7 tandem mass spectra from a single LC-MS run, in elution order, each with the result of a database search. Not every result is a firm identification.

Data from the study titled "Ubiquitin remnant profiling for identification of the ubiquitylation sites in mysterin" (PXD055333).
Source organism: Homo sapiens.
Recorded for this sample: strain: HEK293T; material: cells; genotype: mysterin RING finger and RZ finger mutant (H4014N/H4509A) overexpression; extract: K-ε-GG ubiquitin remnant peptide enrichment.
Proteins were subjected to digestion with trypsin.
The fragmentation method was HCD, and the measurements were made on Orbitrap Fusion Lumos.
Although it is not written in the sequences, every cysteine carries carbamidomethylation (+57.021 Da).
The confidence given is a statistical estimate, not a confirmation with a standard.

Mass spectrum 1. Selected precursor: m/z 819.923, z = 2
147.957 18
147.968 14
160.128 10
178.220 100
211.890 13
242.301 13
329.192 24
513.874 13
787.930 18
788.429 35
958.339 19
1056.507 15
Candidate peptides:
1. LQK[+114.0429]VM[+15.9949]NHITDGPR - uncertain
Annotation:
m/z 329.192: y3
m/z 1056.507: y9

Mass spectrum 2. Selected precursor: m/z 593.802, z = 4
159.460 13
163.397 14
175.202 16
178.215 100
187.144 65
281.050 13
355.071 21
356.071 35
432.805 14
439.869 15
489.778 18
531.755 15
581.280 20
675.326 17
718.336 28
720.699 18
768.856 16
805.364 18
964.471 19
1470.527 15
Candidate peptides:
1. TLSGHTAK[+114.0429]ITSVAWSPHHDGR - probable
Explained intensity: 34% | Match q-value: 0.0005 | Source protein: Gem-associated protein 5 (GEMIN5, Q8TEQ6) | Position in protein: 634-654
Annotation:
m/z 187.144: a2
m/z 531.755: y9^2
m/z 581.280: y10^2
m/z 675.326: y12^2
m/z 718.336: y6
m/z 805.364: y7

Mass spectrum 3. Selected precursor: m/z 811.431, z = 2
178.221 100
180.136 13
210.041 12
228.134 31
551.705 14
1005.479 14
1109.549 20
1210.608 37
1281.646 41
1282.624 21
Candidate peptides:
1. GAVIATELK[+114.0429]NNSYK - favoured
2. GAVIATELKNNSYK[+114.0429] - outside chance
These differ only in where the modification sits.
Source protein: Eukaryotic translation initiation factor 3 subunit D (EIF3D, O15371) | Position in protein: 418-431
Annotation, assuming the first:
m/z 228.134: b3
m/z 1109.549: y8
m/z 1210.608: y9
m/z 1281.646: y10

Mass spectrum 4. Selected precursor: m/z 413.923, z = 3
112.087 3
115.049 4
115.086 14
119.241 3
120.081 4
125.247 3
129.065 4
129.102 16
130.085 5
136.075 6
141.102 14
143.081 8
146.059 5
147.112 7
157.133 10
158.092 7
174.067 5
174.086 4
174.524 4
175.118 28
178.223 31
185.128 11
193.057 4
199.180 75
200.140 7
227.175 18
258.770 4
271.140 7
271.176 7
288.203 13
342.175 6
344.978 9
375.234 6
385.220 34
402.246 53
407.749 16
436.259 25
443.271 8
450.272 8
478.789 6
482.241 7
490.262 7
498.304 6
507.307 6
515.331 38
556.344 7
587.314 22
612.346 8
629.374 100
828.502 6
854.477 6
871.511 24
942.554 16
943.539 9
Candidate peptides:
1. LLAAK[+114.0429]NINLR - secure
Explained intensity: 67% | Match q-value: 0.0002 | Source protein: Zinc finger TRAF-type-containing protein 1 (ZFTRAF1, P0DTL6) | Position in protein: 387-396
Annotation:
m/z 112.087: imm. R-NH3
m/z 115.086: internal-AA-CO
m/z 143.081: internal-AA
m/z 157.133: internal-LA-CO
m/z 158.092: y1-NH3
m/z 175.118: y1
m/z 185.128: internal-LA
m/z 199.180: a2
m/z 227.175: b2
m/z 271.176: y2-NH3
m/z 288.203: y2
m/z 342.175: internal-NIN
m/z 385.220: y3-NH3
m/z 402.246: y3
m/z 436.259: y6^2
m/z 498.304: y4-NH3
m/z 515.331: y4
m/z 612.346: y5-NH3
m/z 629.374: y5
m/z 854.477: y6-NH3
m/z 871.511: y6
m/z 942.554: y7

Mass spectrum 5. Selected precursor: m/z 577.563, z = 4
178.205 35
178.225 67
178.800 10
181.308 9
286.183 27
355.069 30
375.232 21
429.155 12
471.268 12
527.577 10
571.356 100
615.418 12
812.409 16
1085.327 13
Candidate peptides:
1. GK[+114.0429]NPPPEFAKVSPCLPVLSR - outside chance
2. GKNPPPEFAK[+114.0429]VSPCLPVLSR - outside chance
These differ only in where the modification sits.
Annotation, assuming the first:
m/z 286.183: y5^2
m/z 375.232: y3
m/z 471.268: y8^2
m/z 571.356: y5
m/z 812.409: b14^2

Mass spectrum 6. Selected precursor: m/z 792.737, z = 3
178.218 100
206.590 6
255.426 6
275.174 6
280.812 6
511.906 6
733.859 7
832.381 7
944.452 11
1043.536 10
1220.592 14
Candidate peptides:
1. MPGGYVPEIVISEMDIK[+114.0429]QQK - uncertain
Annotation:
m/z 275.174: y2
m/z 944.452: b9
m/z 1043.536: b10
m/z 1220.592: y9

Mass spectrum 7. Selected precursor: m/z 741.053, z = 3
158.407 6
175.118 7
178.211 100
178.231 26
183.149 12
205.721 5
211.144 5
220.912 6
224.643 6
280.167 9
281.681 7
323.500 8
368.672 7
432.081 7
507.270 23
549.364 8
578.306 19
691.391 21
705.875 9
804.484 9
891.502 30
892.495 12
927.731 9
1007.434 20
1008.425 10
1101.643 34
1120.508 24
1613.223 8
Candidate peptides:
1. GK[+114.0429]MDEQGFLPISLIAGFQR - probable
Explained intensity: 46% | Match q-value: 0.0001 | Source protein: La-related protein 1B (LARP1B, Q659C4) | Position in protein: 240-258
Annotation:
m/z 175.118: y1
m/z 183.149: internal-LP-CO
m/z 211.144: internal-LP
m/z 507.270: y4
m/z 578.306: y5
m/z 691.391: y6
m/z 804.484: y7
m/z 891.502: y8
m/z 1007.434: b8
m/z 1101.643: y10
m/z 1120.508: b9